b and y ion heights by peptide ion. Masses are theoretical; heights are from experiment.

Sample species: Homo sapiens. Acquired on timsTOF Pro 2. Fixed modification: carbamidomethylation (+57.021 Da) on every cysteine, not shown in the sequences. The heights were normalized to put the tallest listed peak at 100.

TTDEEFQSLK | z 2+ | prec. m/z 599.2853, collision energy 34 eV
1096.516=69% <y9>
995.468=18% <y8>
880.441=87% <y7>
751.398=81% <y6>
622.356=100% <y5>

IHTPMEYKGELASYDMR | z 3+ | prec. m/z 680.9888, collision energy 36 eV
1332.625=32% <y11>
1186.556=31% <b10>
1169.562=24% <y10>
1041.467=21% <y9>
984.445=32% <y8>
964.438=31% <y16++>
895.908=67% <y15++>
872.397=34% <b7>
868.403=38% <b15++>
855.403=29% <y7>
845.384=100% <y14++>
810.890=47% <b14++>
796.858=35% <y13++>
742.319=21% <y6>
731.338=35% <y12++>
709.334=33% <b6>
685.842=38% <b12++>
671.282=29% <y5>
666.816=37% <y11++>
593.782=53% <b10++>
585.285=44% <y10++>
584.250=58% <y4>
580.291=12% <b5>
421.186=29% <y3>
352.198=70% <b3>
306.159=37% <y2>
251.150=36% <b2>

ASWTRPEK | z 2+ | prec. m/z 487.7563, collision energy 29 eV
903.468=61% <y7>
828.400=54% <b7>
816.436=86% <y6>
630.357=100% <y5>
602.305=52% <b5>
529.309=47% <y4>

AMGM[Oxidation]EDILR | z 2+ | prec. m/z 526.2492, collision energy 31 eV
849.413=33% <y7>
792.392=100% <y6>
651.211=42% <b6>
645.357=37% <y5>
536.184=32% <b5>
516.314=53% <y4>
288.203=42% <y2>

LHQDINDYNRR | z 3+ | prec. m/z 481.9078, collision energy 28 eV
1065.507=30% <y8>
950.480=33% <y7>
837.396=32% <y6>
836.390=9% <b7>
721.363=40% <b6>
665.816=44% <y10++>
608.326=33% <y4>
597.286=100% <y9++>
533.257=45% <y8++>
494.236=23% <b4>
475.744=97% <y7++>
419.202=47% <y6++>
362.180=38% <y5++>
361.185=45% <b6++>
304.667=67% <y4++>
251.150=38% <b2>

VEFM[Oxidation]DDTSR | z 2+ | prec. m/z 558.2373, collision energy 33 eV
1016.399=36% <y8>
887.356=88% <y7>
740.288=65% <y6>
638.249=15% <b5>
593.253=42% <y5>
478.226=50% <y4>
376.187=62% <b3>
363.199=92% <y3>
262.151=60% <y2>
229.118=100% <b2>